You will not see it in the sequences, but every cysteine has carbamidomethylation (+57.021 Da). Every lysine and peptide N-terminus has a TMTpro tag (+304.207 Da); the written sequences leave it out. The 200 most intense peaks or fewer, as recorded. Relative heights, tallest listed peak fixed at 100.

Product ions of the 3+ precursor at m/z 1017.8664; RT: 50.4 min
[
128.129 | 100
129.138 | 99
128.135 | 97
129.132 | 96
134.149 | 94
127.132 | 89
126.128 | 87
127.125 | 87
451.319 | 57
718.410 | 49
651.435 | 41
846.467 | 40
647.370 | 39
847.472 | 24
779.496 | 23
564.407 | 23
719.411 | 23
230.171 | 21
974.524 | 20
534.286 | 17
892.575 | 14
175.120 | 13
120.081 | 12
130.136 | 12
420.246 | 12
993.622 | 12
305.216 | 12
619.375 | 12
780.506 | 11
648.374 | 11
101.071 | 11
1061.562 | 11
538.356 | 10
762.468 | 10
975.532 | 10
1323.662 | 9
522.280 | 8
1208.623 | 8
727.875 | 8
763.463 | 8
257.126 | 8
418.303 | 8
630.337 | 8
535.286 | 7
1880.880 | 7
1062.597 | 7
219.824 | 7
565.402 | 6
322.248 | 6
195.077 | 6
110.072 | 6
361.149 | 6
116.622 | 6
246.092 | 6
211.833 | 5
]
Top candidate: DNLAQQSFNMEQANYTIQSLK - firm, 99%
Modified residues: only the fixed ones
Formula: C120[13C]14H213N31[15N]4O43S
Precursor error: +4.8 ppm
Share of listed intensity explained: 90%
Bond coverage: 14 of 20
Protein: Charged multivesicular body protein 5 (Chmp5, Q9D7S9)
Residues: 80-100
Observed mass: 3050.577 Da
Identified fragments:
101.071,imm(Q)
120.081,imm(F)
126.128,reporter ion
127.125,reporter ion
127.132,reporter ion
128.129,reporter ion
128.135,reporter ion
129.132,reporter ion
129.138,reporter ion
130.136,reporter ion
134.149,reporter ion
246.092,internal NM
257.126,internal QQ
305.216,whole tag
420.246,b1
451.319,y1
534.286,b2
535.286,b2 13C
564.407,y2
619.375,a3
630.337,b3-NH3
647.370,b3
648.374,b3 13C
651.435,y3
718.410,b4
719.411,b4 13C
762.468,y4-NH3
779.496,y4
780.506,y4 13C
846.467,b5
847.472,b5 13C
892.575,y5
974.524,b6
975.532,b6 13C
993.622,y6
1061.562,b7
1208.623,b8

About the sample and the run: Sample from Mus musculus. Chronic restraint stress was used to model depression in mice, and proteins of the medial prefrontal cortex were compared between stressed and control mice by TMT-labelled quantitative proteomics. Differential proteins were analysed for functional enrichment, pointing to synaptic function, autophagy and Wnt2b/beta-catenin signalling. Sample conditions: material: medial prefrontal cortex. Digestion was done with trypsin. Mass spectrometer: Orbitrap Fusion Lumos.